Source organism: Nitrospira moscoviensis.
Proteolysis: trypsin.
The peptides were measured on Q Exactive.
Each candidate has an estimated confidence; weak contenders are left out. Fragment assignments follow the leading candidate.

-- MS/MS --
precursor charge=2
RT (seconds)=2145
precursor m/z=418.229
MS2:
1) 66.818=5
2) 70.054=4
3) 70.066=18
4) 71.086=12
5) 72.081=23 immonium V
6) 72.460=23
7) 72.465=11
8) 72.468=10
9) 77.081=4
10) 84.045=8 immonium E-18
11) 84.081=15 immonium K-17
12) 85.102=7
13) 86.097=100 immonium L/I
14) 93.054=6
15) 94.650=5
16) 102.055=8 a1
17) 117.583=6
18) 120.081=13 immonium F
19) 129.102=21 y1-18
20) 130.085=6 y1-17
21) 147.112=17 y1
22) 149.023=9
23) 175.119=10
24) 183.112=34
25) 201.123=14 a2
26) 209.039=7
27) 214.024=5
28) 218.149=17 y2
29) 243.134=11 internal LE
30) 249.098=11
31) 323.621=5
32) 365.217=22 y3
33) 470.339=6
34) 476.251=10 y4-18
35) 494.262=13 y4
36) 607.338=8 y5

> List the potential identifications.
EVLEFAK (prob. 99%)